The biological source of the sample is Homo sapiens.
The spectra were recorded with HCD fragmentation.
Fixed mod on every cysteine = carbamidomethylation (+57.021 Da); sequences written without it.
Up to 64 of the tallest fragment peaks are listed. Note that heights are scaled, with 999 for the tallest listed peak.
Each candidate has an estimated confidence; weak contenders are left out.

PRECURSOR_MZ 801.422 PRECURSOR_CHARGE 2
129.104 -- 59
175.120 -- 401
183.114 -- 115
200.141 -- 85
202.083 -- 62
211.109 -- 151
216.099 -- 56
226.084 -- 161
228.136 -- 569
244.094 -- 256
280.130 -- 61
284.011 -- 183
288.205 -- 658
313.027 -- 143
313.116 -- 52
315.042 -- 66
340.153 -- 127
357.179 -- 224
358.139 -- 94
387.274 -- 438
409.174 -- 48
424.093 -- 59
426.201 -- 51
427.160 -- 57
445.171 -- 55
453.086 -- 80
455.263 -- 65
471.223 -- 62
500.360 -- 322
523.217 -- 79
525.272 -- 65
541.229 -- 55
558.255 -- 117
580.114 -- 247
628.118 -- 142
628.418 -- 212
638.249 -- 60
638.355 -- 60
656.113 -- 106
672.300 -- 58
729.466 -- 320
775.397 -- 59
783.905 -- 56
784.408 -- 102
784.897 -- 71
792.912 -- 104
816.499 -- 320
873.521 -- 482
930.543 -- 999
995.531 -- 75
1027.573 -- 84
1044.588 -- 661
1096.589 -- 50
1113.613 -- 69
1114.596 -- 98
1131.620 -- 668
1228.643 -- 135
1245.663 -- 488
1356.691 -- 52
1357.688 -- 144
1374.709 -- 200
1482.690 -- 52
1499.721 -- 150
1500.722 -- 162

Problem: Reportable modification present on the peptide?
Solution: The answer is no.

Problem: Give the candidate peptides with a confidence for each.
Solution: LNENSNGGSTQLVLR
Confidence in the match: 99%
Other candidates: n/a

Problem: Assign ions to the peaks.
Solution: 175.120 -> y1 +R, 288.205 -> y2 +L, 387.274 -> y3 +V, 500.360 -> y4 +L, 628.418 -> y5 +Q, 729.466 -> y6 +T, 816.499 -> y7 +S, 873.521 -> y8 +G, 930.543 -> y9 +G, 1044.588 -> y10 +N, 1131.620 -> y11 +S, 1245.663 -> y12 +N, 1374.709 -> y13 +E, 228.136 -> b2 +LN, 357.179 -> b3 +E, 471.223 -> b4 +N, 558.255 -> b5 +S, 672.300 -> b6 +N, 1113.613 -> y11-H2O, 1114.596 -> y11-NH3, 1228.643 -> y12-NH3, 1356.691 -> y13-H2O, 1357.688 -> y13-NH3, 211.109 -> b2-NH3, 340.153 -> b3-NH3, 541.229 -> b5-NH3, 200.141 -> a2, 792.912 -> p-NH3^2, 202.083 -> NS internal, 216.099 -> NE-CO internal, 226.084 -> NE-H2O internal, 244.094 -> NE internal, 358.139 -> NEN internal, 445.171 -> NENS internal

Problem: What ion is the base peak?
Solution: m/z 930.543 is due to y9, that is, the last 9 residues (GGSTQLVLR), charge 1+.

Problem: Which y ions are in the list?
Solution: y1, y2, y3, y4, y5, y6, y7, y8, y9, y10, y11, y12 and y13.

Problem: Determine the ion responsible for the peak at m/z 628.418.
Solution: m/z 628.418 is assigned as y5, that is, the last 5 residues (QLVLR), charge 1+.

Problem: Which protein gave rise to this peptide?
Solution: F-box-like/WD repeat-containing protein TBL1Y (TBL1Y, Q9BQ87), residues 208 to 222 (shared; other genes: 1).